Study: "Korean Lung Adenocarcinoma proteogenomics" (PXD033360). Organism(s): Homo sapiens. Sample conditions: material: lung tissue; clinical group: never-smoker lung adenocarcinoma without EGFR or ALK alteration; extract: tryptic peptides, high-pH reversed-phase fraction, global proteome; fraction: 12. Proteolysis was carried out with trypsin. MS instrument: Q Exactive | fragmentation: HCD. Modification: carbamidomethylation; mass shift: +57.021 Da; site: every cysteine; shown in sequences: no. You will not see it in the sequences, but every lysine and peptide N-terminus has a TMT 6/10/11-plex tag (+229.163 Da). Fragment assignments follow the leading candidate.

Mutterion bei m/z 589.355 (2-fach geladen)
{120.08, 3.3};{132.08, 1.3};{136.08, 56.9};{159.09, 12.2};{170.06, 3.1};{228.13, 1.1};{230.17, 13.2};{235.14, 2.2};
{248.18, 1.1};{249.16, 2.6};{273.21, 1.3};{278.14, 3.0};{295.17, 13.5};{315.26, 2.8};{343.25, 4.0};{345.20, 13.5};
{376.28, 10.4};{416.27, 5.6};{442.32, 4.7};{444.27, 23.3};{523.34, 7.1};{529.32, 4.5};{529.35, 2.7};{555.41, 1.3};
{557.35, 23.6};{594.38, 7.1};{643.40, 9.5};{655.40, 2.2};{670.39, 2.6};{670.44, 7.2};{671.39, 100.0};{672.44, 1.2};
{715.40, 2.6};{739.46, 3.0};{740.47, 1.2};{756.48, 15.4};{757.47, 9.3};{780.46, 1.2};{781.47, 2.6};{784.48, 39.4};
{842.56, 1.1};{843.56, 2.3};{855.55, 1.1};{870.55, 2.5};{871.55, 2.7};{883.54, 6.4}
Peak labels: y2 (295.17), b1 (345.20), b2 (444.27), b3 (557.35), b4 (671.39), b5 (784.48), b6 (883.54), a2 (416.27), a3 (529.35), a4 (643.40), a5 (756.48), a6 (855.55), int LN (228.13), immonium Y (136.08), intact tag (230.17)
Sequences that fit:
- DVLNLVYL	very strong, 98%
Modified residues: only the fixed ones
Calculated monoisotopic mass: 1176.6957 Da
Intensity explained: 74%
Cleavages seen: 6 of 7
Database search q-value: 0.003
Source protein: UDP-glucose 6-dehydrogenase (UGDH, O60701)
Taxon: Homo sapiens
Specificity: one end was not made by the enzyme
Residues whose order the peaks leave open: Y7-L8